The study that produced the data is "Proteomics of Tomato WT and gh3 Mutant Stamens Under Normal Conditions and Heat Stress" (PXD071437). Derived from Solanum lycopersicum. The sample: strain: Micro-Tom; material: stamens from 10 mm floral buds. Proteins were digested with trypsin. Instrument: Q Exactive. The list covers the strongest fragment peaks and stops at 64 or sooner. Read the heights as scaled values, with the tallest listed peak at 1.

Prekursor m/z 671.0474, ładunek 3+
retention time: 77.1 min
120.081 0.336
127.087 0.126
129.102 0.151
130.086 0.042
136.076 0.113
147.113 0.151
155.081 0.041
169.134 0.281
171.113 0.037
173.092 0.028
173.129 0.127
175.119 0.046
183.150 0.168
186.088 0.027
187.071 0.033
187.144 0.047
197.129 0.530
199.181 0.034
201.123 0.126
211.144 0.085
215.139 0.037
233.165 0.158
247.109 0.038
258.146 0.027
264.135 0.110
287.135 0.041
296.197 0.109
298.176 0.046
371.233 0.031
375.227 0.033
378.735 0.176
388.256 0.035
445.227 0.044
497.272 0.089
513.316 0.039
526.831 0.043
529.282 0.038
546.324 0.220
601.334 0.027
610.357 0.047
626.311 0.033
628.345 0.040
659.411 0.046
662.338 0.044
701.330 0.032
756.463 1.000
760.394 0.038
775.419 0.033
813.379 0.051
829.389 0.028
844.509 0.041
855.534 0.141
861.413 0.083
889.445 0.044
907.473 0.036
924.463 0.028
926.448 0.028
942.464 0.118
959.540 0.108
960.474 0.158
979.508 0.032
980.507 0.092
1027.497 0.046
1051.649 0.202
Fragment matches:
y7: 756.463
int PV: 197.129
imm(F): 120.081
int PV-CO: 169.134
y5: 546.324
y10: 1051.649
y7++: 378.735
int PI-CO: 183.150
b10: 960.474
a2: 233.165
y1: 147.113
y1-H2O: 129.102
y8: 855.534
int TV-CO: 173.129
int TV: 201.123
b10-H2O: 942.464
int PVV: 296.197
int PISAQ: 497.272
int PI: 211.144
int PISAQL: 610.357
y6: 659.411
int PIS: 298.176
b9: 889.445
y1-NH3: 130.086
int QGT: 287.135
b6-H2O: 628.345
b5-H2O: 529.282
int VA: 171.113
y3: 388.256
int AD: 187.071
y3-NH3: 371.233
int QG: 186.088
int GTV: 258.146
Sequence: FIQGTVADGAPVVPISAQLK (0.90)
Modifications: none
Molecular formula: C92H151N23O27
Monoisotopic mass: 2010.1150 Da
Backbone bonds with an ion: 8 of 19
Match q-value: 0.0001
Neutral mass: 2010.120 Da
Order taken from the database: F1-G9, P11-V12, S16-A17, Q18-L19